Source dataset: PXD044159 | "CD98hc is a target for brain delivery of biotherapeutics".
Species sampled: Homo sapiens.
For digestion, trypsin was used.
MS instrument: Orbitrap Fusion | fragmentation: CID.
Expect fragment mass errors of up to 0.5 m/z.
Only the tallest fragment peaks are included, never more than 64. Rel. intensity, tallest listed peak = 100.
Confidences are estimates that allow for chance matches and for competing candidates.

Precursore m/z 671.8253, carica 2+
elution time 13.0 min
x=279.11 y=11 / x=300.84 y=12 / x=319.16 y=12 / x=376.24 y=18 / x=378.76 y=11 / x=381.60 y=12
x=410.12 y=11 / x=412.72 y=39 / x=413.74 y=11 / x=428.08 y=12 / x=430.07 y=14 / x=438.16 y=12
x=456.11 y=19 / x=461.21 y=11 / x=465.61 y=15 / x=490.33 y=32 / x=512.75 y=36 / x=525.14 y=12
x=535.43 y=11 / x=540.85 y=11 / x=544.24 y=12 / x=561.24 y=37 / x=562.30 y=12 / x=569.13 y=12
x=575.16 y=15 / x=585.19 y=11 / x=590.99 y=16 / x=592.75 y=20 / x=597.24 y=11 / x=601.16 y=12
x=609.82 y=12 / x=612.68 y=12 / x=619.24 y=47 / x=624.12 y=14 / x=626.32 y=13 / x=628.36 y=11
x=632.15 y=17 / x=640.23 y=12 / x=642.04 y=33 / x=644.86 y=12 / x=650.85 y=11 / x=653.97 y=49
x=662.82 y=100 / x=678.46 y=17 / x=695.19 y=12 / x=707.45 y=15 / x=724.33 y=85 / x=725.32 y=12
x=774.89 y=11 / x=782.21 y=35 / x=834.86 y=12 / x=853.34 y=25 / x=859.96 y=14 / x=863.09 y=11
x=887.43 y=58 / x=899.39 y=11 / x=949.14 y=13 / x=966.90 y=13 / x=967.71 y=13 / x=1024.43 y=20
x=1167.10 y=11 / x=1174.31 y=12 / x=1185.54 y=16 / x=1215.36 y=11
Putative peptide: GTC(cam)HYYANK(tmt), secure, 99%
Modified residues: carbamidomethylation on C3 and a TMT 6/10/11-plex tag on K9; Mass error: +1.6 ppm; Bonds covered: 7 of 8; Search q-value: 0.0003; Protein: Collagen alpha-2(IV) chain (COL4A2, P08572); Position in protein: 1663-1671; Order taken from the database: G1-T2
Fragment matches:
mz,ion
319.16,b3
376.24,y1
428.08,a4
438.16,b4-H2O
456.11,b4
490.33,y2
512.75,y6++
544.24,y3-NH3
561.24,y3
562.30,y3 isotope
592.75,y7++
601.16,b5-H2O
619.24,b5
662.82,parent-H2O++
724.33,y4
725.32,y4 isotope
782.21,b6
853.34,b7
887.43,y5
1024.43,y6